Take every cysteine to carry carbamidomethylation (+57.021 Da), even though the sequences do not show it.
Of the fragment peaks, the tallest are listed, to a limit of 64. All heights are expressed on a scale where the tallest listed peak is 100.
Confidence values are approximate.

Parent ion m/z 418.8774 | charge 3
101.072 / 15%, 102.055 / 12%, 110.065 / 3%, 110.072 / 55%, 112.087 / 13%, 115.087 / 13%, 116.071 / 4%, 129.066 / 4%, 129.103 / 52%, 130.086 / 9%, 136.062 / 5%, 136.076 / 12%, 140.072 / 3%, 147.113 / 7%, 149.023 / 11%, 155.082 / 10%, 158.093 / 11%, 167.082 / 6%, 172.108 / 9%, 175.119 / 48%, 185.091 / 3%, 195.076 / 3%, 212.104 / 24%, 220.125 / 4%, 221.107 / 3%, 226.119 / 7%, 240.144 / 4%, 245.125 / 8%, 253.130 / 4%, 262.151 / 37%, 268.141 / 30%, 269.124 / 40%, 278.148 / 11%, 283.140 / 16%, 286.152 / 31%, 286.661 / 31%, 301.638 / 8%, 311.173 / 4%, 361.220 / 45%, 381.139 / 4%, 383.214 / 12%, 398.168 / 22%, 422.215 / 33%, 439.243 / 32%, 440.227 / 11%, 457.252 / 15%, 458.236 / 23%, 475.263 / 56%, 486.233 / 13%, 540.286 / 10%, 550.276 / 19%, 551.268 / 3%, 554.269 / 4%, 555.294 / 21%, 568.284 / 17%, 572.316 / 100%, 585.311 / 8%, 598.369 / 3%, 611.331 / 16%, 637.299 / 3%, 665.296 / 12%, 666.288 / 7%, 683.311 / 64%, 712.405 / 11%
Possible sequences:
1. ERPGQDPNVSR (99%)
Monoisotopic mass: 1253.6113 Da
Bonds covered: 8 of 10
Protein: non-specific serine/threonine protein kinase (vel, Q7RYQ4)
Residues: 570-580
Species: Neurospora crassa
Order taken from the database: E1-R2, P3-G4
Peaks accounted for: Imm-Q 101.07 | a1+ 102.06 | Imm-R-NH3 112.09 | internal PG 155.08 | y1-NH3+ 158.09 | y3-H2O++ 172.11 | y1+ 175.12 | b4-NH3++ 212.10 | y2-NH3+ 245.13 | y2+ 262.15 | b2-H2O+ 268.14 | b2-NH3+ 269.12 | y5-NH3++ 278.15 | internal PGQ 283.14 | b2+ 286.15 | y5++ 286.66 | internal PNV 311.17 | y3+ 361.22 | internal PGQD 398.17 | b4-H2O+ 422.22 | internal RPGQ 439.24 | b4+ 440.23 | y4-H2O+ 457.25 | y4-NH3+ 458.24 | y4+ 475.26 | a5+ 540.29 | b5-H2O+ 550.28 | y5-NH3+ 555.29 | b5+ 568.28 | y5+ 572.32 | b6-H2O+ 665.30 | b6-NH3+ 666.29 | b6+ 683.31

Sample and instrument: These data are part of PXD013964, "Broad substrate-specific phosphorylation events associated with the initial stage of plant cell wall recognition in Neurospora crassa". Sample organism: Neurospora crassa. Conditions of this sample: strain: FGSC 2489; genotype: wild type; medium: Vogel's salts, pre-grown on 2% sucrose; treatment: D-galacturonic acid + L-rhamnose; dose: 1 mM each; time: 2 minute. Digestion: trypsin. Data were collected on Q Exactive.